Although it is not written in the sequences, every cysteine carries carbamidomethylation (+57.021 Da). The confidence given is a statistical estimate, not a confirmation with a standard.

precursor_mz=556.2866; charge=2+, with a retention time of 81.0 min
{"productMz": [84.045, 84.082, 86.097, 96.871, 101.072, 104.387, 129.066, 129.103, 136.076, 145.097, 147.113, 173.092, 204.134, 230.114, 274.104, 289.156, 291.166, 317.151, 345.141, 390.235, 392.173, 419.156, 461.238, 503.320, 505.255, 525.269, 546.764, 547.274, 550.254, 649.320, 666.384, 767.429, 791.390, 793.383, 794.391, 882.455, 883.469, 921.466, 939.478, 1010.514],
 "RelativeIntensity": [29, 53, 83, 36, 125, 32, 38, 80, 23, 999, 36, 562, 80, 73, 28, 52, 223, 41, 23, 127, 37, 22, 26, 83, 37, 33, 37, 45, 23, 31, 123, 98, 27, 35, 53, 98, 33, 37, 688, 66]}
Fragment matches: 147.113 [y1]; 204.134 [y2]; 291.166 [y3]; 390.235 [y4]; 503.320 [y5]; 666.384 [y6]; 767.429 [y7]; 882.455 [y8]; 939.478 [y9]; 1010.514 [y10]; 173.092 [b2]; 230.114 [b3]; 345.141 [b4]; 129.103 [y1-H2O]; 921.466 [y9-H2O]; 461.238 [y9-H2O^2]; 145.097 [a2]; 101.072 [int(AG-CO)]; 129.066 [int(AG)]; 274.104 [int(GN(+0.98)T)]; 84.082 [immonium K-NH3]; 86.097 [immonium L/I]; 136.076 [immonium Y]
Call: TAGN(+0.98)TYLVSGK
Certainty: high
Alternatives: nothing close
Modified residues: deamidation on N4
Chemical formula: C48H78N12O18
Monoisotopic mass: 1110.5557 Da
Precursor mass error: +2.6 ppm
Matched intensity: 86%

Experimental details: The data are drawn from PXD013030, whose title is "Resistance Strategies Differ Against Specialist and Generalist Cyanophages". The sample: organism: Synechococcus; treatment: cyanophage infection. The protease here was trypsin. Acquisition: HCD on Q Exactive.